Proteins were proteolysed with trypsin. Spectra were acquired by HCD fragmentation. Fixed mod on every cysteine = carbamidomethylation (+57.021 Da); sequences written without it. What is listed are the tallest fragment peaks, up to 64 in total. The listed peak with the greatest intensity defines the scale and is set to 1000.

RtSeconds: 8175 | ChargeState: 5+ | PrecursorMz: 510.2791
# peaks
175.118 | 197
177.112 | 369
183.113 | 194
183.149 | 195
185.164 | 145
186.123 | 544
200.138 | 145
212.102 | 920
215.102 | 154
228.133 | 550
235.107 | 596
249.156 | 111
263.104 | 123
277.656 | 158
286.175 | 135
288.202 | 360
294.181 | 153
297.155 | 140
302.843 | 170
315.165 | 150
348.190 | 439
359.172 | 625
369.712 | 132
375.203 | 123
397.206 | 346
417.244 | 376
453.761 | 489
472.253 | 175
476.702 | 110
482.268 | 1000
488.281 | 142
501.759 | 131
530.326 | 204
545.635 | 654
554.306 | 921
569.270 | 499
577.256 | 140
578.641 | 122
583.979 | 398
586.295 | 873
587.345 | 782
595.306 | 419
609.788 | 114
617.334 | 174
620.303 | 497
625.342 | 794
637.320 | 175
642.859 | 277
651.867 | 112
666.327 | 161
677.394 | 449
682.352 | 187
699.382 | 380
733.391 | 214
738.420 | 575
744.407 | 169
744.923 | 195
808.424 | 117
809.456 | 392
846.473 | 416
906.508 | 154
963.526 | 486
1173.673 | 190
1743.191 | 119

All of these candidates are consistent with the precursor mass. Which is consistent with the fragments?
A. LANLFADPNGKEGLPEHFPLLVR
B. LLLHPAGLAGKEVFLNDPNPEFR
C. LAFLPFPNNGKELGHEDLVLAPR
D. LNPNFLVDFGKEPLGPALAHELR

D, that is, LNPNFLVDFGKEPLGPALAHELR. The b and y ions that match come to 1 for A, 1 for B, 1 for C and 23 for D.

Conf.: firm
Explained peaks: y1 = 175.118, int(GK) = 186.123, a2 = 200.138, int(NP) = 212.102, int(VD) = 215.102, b2 = 228.133, int(DF-CO) = 235.107, int(DF) = 263.104, y4++ = 277.656, y2 = 288.202, int(GKE-H2O) = 297.155, y8+++ = 302.843, int(GKE) = 315.165, int(PNF) = 359.172, y6++ = 369.712, int(NFL) = 375.203, int(EPLG) = 397.206, y3 = 417.244, y8++ = 453.761, int(PNFL) = 472.253, y9++ = 482.268, y15+++ = 545.635, y4 = 554.306, b5-NH3 = 569.270, y16+++ = 583.979, b5 = 586.295, y11++ = 587.345, y5 = 625.342, y12-H2O++ = 642.859, y12++ = 651.867, b6-NH3 = 682.352, b6 = 699.382, y6 = 738.420, y14++ = 744.407, y7 = 809.456, y8 = 906.508, y9 = 963.526, y11 = 1173.673